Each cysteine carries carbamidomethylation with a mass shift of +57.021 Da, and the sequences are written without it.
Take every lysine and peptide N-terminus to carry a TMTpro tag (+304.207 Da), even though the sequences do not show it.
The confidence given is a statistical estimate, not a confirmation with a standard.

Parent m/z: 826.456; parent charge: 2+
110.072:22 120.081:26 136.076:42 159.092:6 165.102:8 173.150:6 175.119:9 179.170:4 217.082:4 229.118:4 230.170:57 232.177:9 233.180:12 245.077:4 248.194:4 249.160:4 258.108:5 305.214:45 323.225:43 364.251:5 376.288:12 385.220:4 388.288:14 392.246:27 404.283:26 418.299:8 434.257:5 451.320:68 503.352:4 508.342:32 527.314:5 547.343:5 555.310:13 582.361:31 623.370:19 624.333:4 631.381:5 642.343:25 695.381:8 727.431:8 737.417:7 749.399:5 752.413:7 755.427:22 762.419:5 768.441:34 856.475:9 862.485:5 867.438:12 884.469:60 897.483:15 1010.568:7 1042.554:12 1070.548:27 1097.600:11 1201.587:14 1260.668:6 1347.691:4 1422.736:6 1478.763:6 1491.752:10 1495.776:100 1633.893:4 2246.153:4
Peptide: SYSLEWMK
Certainty: 99%
Modified residues: only the fixed ones | Measured neutral mass: 1650.897 Da | Order taken from the database: none
Peak annotations:
y1+	451.320
y2+	582.361
y3+	768.441
y4+	897.483
y5+	1010.568
y6+	1097.600
y7+	1260.668
b1+	392.246
b2+	555.310
b3+	642.343
b4+	755.427
b5+	884.469
b6+	1070.548
b7+	1201.587
b3-H2O+	624.333
b4-H2O+	737.417
a1+	364.251
a2+	527.314
a4+	727.431
a5+	856.475
a6+	1042.554
Y immonium	136.076
W immonium	159.092
cleaved tag	305.214

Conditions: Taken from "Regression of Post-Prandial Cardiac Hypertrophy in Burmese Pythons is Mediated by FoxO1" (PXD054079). Source species: Python bivittatus. Experimental condition: material: heart ventricle tissue; mixed: pooled feeding timepoints (TMT multiplex). Enzymatic digestion was performed using trypsin. MS instrument: Q Exactive HF-X. Fragments with a clear isotope pattern were recalculated as singly charged ions.